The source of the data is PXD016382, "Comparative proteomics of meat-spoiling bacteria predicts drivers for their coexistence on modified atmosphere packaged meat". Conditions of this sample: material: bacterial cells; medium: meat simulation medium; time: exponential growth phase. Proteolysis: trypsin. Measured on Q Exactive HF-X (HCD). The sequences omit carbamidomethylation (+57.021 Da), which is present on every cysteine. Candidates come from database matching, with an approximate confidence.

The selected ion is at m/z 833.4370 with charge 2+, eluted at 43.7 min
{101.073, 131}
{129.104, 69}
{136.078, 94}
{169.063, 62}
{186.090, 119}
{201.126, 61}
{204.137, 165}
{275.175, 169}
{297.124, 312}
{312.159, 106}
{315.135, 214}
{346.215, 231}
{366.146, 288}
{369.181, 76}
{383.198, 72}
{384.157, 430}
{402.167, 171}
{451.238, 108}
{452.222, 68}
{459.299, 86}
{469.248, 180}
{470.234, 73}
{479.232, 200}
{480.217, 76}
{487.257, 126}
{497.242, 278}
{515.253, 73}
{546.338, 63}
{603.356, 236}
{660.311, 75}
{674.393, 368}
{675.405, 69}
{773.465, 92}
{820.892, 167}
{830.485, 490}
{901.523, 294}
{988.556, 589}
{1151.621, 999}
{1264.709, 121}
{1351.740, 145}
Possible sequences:
* EGQSIYSAGVAGSIAAGK | 99%
Modifications: none
Molecular formula: C71H116N20O26
Calculated monoisotopic mass: 1664.8370 Da
Mass error: +13.5 ppm
Backbone bonds with an ion: 14 of 17
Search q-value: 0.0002
Observed mass: 1664.859 Da
Assignments:
- 204.137: y2
- 275.175: y3
- 346.215: y4
- 459.299: y5
- 546.338: y6
- 603.356: y7
- 674.393: y8
- 773.465: y9
- 830.485: y10
- 901.523: y11
- 988.556: y12
- 1151.621: y13
- 1264.709: y14
- 1351.740: y15
- 315.135: b3
- 402.167: b4
- 515.253: b5
- 129.104: y1-H2O
- 169.063: b2-H2O
- 297.124: b3-H2O
- 384.157: b4-H2O
- 497.242: b5-H2O
- 660.311: b6-H2O
- 487.257: a5
- 186.090: int. GQ
- 201.126: int. SI
- 101.073: Imm-Q
- 136.078: Imm-Y